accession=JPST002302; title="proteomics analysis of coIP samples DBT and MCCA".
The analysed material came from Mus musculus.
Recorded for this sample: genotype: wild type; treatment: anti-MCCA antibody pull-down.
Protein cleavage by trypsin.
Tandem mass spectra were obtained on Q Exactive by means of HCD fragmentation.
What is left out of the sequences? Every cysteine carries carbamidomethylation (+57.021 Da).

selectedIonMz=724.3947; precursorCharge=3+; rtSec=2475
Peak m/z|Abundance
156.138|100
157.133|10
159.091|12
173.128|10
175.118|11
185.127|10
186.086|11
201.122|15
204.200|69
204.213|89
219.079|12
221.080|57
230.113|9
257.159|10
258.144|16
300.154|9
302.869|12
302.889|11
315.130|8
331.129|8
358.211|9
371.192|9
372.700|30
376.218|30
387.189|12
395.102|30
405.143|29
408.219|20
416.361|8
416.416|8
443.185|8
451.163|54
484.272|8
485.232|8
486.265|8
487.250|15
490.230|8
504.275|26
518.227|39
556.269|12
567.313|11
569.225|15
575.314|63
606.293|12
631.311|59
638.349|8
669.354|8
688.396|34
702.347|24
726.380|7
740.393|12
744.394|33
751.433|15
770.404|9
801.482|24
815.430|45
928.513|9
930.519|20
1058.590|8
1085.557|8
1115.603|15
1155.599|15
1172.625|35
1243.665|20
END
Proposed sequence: M[Oxidation]ADAIILAIAGGQELLAQTQK
Estimated confidence: 99%
Also possible: none close
Molecular formula: C94H163N25O31S
Bonds covered: 16 of 20
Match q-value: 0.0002
Protein match: Protein transport protein Sec31A (Sec31a, Q3UPL0)
Residues: 594-614
Protein's organism: Mus musculus
Measured neutral mass: 2170.162 Da
Order taken from the database: M1-A2, D3-A4, T19-K21
Fragment annotation: 575.314 = y5+, 631.311 = b6+, 815.430 = b8+, 518.227 = b5+, 1172.625 = y11+, 688.396 = y6+, 744.394 = b7+, 376.218 = y3+, 405.143 = b4+, 504.275 = y4+, 801.482 = y7+, 1243.665 = y12+, 930.519 = y8+, 258.144 = y2-NH3+, 1115.603 = y10+, 751.433 = b8-CH4SO+, 1155.599 = y11-NH3+, 487.250 = y4-NH3+, 219.079 = b2+, 186.086 = int GQ, 567.313 = b6-CH4SO+, 157.133 = int AI-CO, 257.159 = y2-H2O+, 185.127 = int AI, 928.513 = b9+, 300.154 = int DAI, 371.192 = int QEL, 230.113 = int QT, 358.211 = y3-H2O+, 490.230 = a5+, 315.130 = int GQE, 1058.590 = y9+, 486.265 = y4-H2O+, 484.272 = int QELL, 726.380 = b7-H2O+